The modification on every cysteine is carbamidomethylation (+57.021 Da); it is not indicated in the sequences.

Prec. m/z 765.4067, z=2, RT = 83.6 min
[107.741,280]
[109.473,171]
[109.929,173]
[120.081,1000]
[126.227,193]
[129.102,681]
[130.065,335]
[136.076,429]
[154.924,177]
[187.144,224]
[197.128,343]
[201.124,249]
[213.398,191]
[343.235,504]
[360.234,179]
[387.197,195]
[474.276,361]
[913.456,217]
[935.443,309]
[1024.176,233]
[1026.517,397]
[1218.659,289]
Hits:
* GVFTVLFYEMPVK	high
Modifications: none; Matched intensity: 61%; Bond coverage: 4 of 12; Source protein: Phosphoenolpyruvate carboxykinase (ATP) (ASPBRDRAFT_166695, A0A1L9V113); Protein's organism: Aspergillus brasiliensis; Measured neutral mass: 1528.799 Da
Identified fragments: 120.081 = imm. F, 129.102 = a2+, 343.235 = y3+, 136.076 = imm. Y, 1026.517 = y8+, 474.276 = y4+, 197.128 = int(PV), 201.124 = int(TV), 913.456 = y7+, 387.197 = b4-H2O+

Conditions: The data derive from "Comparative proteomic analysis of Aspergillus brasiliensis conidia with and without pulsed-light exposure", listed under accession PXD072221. Sample origin: Aspergillus brasiliensis CBS 101740. The sample: strain: CBS 101740; material: conidia; treatment: pulsed light; dose: 1.24 J/cm2. Digestion of the proteins employed trypsin. The peptides were measured on Q Exactive HF.